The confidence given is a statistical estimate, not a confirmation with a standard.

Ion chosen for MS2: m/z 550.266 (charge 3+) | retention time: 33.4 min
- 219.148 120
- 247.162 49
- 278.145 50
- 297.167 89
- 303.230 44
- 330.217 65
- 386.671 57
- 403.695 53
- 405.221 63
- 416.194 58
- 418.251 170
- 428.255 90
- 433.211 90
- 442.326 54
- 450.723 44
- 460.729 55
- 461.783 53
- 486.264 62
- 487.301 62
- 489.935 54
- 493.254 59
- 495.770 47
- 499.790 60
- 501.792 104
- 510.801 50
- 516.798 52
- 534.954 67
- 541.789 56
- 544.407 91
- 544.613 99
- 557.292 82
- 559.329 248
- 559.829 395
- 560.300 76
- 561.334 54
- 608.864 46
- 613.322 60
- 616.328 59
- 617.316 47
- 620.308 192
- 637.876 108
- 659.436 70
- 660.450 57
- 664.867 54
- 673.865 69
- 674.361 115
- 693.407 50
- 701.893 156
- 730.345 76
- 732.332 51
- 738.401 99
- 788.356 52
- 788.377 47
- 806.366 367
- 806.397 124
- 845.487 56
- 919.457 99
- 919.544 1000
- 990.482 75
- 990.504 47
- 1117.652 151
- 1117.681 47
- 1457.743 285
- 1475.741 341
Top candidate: (ac)-MEIDKAIGESDDKR
Confidence in the match: confident, 99%
Modifications: acetylation on the N-terminus
Formula: C67H113N19O27S
Intensity explained: 24%
Bond coverage: 7 of 13
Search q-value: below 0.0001
Precursor neutral mass: 1647.776 Da
Fragment ions: int. IDKA (428.26); b(8)++ (450.72); y(11)++ (617.32); y(5) (620.31); b(6) (730.35); y(7)-H2O (788.36); y(7) (806.37); y(8) (919.46); y(9) (990.48); y(13)-H2O (1457.74); y(13) (1475.74)

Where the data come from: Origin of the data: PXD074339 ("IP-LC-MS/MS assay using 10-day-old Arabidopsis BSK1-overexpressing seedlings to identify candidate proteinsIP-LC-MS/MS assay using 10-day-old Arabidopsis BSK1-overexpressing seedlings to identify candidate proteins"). Material from Arabidopsis thaliana was analysed. Sample conditions: material: seedlings; time: 10 days; extract: anti-GFP immunoprecipitation. Proteolysis: trypsin. Which instrument and fragmentation? timsTOF Pro and CID.